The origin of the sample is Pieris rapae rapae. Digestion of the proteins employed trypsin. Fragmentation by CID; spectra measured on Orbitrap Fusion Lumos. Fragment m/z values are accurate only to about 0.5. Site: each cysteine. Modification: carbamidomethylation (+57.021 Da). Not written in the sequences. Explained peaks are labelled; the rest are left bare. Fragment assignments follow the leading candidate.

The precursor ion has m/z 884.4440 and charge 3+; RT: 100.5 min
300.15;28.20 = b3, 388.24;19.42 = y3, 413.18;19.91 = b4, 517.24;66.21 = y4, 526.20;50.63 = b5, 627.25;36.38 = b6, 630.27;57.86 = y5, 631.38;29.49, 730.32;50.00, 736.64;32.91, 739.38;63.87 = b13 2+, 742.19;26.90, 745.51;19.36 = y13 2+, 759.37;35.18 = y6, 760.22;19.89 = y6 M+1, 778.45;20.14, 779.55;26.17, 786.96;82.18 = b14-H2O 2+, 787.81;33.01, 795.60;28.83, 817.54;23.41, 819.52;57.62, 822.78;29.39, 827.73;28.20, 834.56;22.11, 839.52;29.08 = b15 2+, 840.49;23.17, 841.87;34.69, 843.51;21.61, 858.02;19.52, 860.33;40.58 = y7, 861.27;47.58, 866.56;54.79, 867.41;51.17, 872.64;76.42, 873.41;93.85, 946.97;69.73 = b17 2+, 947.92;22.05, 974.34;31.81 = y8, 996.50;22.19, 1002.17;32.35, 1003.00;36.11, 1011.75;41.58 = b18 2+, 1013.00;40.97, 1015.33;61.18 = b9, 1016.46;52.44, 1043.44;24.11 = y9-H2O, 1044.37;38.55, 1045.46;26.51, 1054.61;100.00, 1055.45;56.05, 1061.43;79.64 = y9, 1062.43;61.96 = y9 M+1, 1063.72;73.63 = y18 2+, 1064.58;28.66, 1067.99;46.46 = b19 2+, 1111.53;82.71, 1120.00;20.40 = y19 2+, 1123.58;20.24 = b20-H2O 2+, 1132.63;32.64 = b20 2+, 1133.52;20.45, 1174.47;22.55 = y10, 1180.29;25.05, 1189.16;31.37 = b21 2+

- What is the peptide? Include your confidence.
  ALDLLTDCIFNNSLSNTEIEIQK (confidence 99%)

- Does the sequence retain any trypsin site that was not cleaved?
  Missed cleavages: none.

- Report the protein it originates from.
  Mitochondrial processing peptidase beta subunit (PMACD_LOCUS191, A0A821L0M2, Pieris macdunnoughi), residues 133 to 155.

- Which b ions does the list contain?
  b3, b4, b5, b6, b9, b13, b15, b17, b18, b19, b20 and b21.